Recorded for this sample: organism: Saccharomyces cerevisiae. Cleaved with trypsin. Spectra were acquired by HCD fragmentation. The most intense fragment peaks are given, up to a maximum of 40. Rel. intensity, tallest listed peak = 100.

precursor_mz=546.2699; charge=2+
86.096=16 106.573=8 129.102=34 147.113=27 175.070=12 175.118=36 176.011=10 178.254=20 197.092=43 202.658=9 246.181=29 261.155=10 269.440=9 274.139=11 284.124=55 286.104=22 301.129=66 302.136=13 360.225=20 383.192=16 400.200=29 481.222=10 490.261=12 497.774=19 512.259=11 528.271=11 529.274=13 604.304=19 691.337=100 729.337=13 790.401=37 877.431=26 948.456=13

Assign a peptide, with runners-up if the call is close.
[Acetyl]-TASVSNTQNK (secure, 99%)

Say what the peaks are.
  691.337 y6+
  284.124 b3-H2O+
  197.092 b2-H2O+
  790.401 y7+
  129.102 y1-H2O+
  147.113 y1+
  877.431 y8+
  604.304 y5+
  383.192 b4-H2O+
  302.136 b3+
  490.261 y4+
  274.139 a3+
  261.155 y2+

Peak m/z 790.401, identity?
The peak at m/z 790.401 is assigned to y7+, which represents the last 7 residues (VSNTQNK), charge 1+.

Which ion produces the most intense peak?
m/z 691.337 represents y6+, namely the last 6 residues (SNTQNK), charge 1+.